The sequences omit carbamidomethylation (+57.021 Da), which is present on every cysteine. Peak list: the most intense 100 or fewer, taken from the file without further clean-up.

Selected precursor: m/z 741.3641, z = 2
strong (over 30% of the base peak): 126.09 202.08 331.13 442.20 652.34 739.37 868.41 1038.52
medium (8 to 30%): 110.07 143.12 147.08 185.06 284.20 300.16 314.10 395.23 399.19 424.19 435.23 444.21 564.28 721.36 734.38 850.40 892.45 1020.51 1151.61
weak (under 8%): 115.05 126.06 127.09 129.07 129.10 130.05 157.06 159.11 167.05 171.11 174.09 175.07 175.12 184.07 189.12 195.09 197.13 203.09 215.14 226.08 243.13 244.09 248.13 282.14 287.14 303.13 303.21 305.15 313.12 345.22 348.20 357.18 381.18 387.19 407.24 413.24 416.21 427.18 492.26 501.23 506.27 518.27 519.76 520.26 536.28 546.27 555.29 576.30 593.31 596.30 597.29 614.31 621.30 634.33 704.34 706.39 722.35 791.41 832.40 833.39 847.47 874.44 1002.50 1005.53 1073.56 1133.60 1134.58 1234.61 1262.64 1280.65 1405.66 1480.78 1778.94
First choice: QDSIPSLEPGSHSK
ID confidence: outside chance
Neutral mass: 1480.714 Da
Peak identities:
1038.52	y(10)
519.76	y(10)++
1151.61	y(11)
576.30	y(11)++
244.09	b(2)
331.13	b(3)
444.21	b(4)
129.10	y(1)-H2O
1020.51	y(10)-H2O
1133.60	y(11)-H2O
1134.58	y(11)-NH3
226.08	b(2)-H2O
313.12	b(3)-H2O
314.10	b(3)-NH3
427.18	b(4)-NH3
303.13	a(3)
416.21	a(4)
110.07	imm. H

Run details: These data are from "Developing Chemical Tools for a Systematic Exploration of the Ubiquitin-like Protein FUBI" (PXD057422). Species: Homo sapiens. Proteolysis: trypsin. The instrument in this experiment was Orbitrap Exploris 480. These are deconvoluted peaks, so an ion of higher charge, the precursor included, can appear at its 1+ m/z.